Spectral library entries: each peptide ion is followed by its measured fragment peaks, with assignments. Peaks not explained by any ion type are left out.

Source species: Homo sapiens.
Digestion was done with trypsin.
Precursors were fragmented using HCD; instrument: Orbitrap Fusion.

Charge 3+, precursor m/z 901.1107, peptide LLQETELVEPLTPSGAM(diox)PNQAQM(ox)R
183.1486 [20] = int PL-CO, 185.0918 [6] = int PS, 199.1797 [13] = a2, 211.1443 [23] = int PL, 215.1391 [10] = int LT, 224.1024 [7] = int PSG-H2O
227.1748 [12] = b2, 242.1129 [14] = int PSG, 258.1078 [13] = int QE, 294.1802 [7] = int PLT-H2O, 312.1911 [35] = int PLT, 313.1501 [16] = int PSGA
386.2122 [5] = y3-CH4SO, 430.7058 [27] = y7(2+), 450.2121 [13] = y3, 476.1801 [35] = int PSGAM(diox), 484.2747 [7] = b4, 512.2217 [5] = y8(2+)
521.2491 [12] = y4, 619.7662 [5] = y11(2+), 636.2929 [35] = y12-CH4SO(2+), 659.2874 [5] = y12-H2O(2+), 668.2921 [95] = y12(2+), 696.3545 [16] = b6-H2O
709.8110 [6] = y13-H2O(2+), 714.3693 [23] = b6, 718.8154 [21] = y13(2+), 796.4059 [78] = y7-CH4SO, 814.8781 [6] = y15-H2O(2+), 823.8796 [9] = y15(2+)
827.4503 [32] = b7, 860.4034 [91] = y7, 908.5142 [5] = b8-H2O, 926.5171 [18] = b8, 959.4373 [20] = y8-CH4SO, 1023.4303 [31] = y8
1030.4778 [6] = y9-CH4SO, 1037.5508 [7] = b9-H2O, 1055.5686 [21] = b9, 1087.4930 [22] = y10-CH4SO, 1094.4675 [14] = y9, 1151.4844 [21] = y10
1174.5256 [23] = y11-CH4SO, 1238.5188 [22] = y11, 1271.5775 [100] = y12-CH4SO, 1335.5778 [100] = y12, 1372.6237 [7] = y13-CH4SO, 1436.6238 [6] = y13
Conf.: fairly high, 90%